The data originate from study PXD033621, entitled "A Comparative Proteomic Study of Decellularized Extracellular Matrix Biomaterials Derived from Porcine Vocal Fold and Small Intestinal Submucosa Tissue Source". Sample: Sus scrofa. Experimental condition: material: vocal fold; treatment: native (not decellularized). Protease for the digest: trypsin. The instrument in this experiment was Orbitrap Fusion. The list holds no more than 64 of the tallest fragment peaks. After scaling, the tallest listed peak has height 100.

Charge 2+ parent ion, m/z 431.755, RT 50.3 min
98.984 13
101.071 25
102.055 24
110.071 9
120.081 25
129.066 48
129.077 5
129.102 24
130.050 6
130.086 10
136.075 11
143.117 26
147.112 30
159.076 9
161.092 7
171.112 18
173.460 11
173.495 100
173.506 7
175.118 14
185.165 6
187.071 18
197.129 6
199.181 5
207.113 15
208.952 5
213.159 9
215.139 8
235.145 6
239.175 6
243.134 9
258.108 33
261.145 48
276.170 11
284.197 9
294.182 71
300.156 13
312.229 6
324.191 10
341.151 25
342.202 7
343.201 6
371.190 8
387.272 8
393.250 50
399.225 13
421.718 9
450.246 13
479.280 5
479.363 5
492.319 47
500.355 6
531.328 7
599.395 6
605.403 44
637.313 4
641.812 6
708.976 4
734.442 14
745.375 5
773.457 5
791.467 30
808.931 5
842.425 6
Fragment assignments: y1 +K (147.112), y2 +F (294.182), y3 +V (393.250), y4 +V (492.319), y5 +I (605.403), y6 +E (734.442), y7 +G (791.467), b2 +AG (129.066), b3 +E (258.108), b4 +I (371.190), y1-H2O (129.102), y1-NH3 (130.086), y2-H2O (276.170), y7-H2O (773.457), a2 (101.071), a4 (343.201), int GE-CO (159.076), int IV-CO (185.165), int GE (187.071), int IV (213.159), int EI-CO (215.139), int EI (243.134), int GEI (300.156), int IVV (312.229), int EIV-H2O (324.191), int EIV (342.202), int GEIV (399.225), immonium E (102.055), immonium F (120.081)
Best match: AGEIVVFK
Match confidence: almost certain
Other candidates: none
Modified residues: none; Molecular formula: C41H67N9O11; Share of listed intensity explained: 58%; Bond coverage: 7 of 7; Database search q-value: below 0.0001; Measured neutral mass: 861.495 Da; Order not shown by the fragments: none